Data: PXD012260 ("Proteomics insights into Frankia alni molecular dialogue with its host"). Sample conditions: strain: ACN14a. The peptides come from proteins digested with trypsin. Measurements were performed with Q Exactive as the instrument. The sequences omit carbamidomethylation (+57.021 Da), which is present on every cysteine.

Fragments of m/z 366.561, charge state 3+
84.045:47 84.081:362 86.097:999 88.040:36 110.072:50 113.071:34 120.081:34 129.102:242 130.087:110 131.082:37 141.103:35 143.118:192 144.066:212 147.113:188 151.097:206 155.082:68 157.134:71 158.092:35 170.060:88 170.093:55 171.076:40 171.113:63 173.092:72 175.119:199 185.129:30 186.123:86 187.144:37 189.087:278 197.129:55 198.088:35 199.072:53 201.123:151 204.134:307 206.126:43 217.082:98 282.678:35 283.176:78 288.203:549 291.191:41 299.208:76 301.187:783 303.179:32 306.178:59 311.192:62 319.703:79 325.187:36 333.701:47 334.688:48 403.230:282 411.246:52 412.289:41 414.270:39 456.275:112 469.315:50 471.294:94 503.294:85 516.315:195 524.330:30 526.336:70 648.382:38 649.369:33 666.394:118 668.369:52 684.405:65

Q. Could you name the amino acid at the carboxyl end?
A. It is lysine (K).

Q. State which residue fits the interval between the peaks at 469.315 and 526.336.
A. Taking the difference yields 57.021, in agreement with glycine (G), residue mass 57.021.

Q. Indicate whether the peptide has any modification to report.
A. No modification to report.

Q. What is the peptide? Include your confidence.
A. KGLLGGTGLPGK
Match probability: 99%

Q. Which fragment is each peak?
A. 147.113 y1; 204.134 y2; 301.187 y3; 151.097 y3++; 414.270 y4; 471.294 y5; 186.123 b2; 299.208 b3; 412.289 b4; 469.315 b5; 526.336 b6; 684.405 b8; 129.102 y1-H2O; 130.087 y1-NH3; 283.176 y3-H2O; 306.178 y7-H2O++; 668.369 y8-H2O; 334.688 y8-H2O++; 141.103 b3-H2O++; 666.394 b8-H2O; 333.701 b8-H2O++; 143.118 int. GL-CO; 155.082 int. PG; 171.113 int. GL; 325.187 int. GLPG; 84.081 imm(K-NH3); 86.097 imm(L/I)

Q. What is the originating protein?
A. DNA gyrase subunit B (gyrB, Q0RUP2), residues 412 to 423.

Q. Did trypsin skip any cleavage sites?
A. The number of missed sites is 1: after K1.

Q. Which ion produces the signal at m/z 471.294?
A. The ion at m/z 471.294 is y5, corresponding to the last 5 residues (GLPGK), charge 1+.

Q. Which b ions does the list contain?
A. b2, b3, b4, b5, b6 and b8.